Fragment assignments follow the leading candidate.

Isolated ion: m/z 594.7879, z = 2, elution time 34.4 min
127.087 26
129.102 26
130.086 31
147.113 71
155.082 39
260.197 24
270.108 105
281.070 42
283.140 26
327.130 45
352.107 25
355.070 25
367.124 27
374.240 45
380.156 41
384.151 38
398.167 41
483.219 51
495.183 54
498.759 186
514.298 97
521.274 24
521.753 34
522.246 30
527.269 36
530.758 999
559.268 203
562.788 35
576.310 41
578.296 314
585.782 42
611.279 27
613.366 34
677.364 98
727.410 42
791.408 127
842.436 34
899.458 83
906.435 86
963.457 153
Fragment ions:
147.113,y1
260.197,y2
374.240,y3
521.274,y4
578.296,y5
677.364,y6
791.408,y7
906.435,y8
963.457,y9
530.758,y10++
559.268,y11++
283.140,b4
398.167,b5
611.279,b7
129.102,y1-H2O
130.086,y1-NH3
514.298,y5-CH4SO
613.366,y6-CH4SO
727.410,y7-CH4SO
842.436,y8-CH4SO
899.458,y9-CH4SO
498.759,y10-CH4SO++
521.753,y10-H2O++
522.246,y10-NH3++
527.269,y11-CH4SO++
380.156,b5-H2O
495.183,b6-NH3
562.788,p-CH4SO++
585.782,p-H2O++
127.087,int. GP-CO
155.082,int. GP
270.108,int. PGD
327.130,int. GPGD
384.151,int. PGDN
483.219,int. PGDNV
Peptide call: AGPGDNVGM[Oxidation]NIK
Confidence: very strong
Mods: oxidation on M9
Chemical formula: C48H81N15O18S
Monoisotopic mass: 1187.5605 Da
Precursor mass error: +0.7 ppm
Intensity explained: 95%
Cleavages seen: 11 of 11
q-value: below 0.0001
Neutral mass: 1187.561 Da
Residues the ladder does not order: none

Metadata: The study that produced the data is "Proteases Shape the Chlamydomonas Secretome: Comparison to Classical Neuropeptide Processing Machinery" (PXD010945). Sample source (organism): Chlamydomonas reinhardtii. Soluble secretome of mating Chlamydomonas reinhardtii gametes (plus and minus mixed) was analysed to find proteases and cleaved extracellular matrix proteins such as pherophorins. Proteins were fractionated by SDS-PAGE gel slices and identified by LC-MS/MS. Runs are replicate secretome preparations without a comparison between conditions. Experimental condition: material: soluble secretome of mating gametes; extract: SDS-PAGE gel slice, tryptic digest. Enzymatic digestion was performed using trypsin. Note that the instrument was Orbitrap Fusion.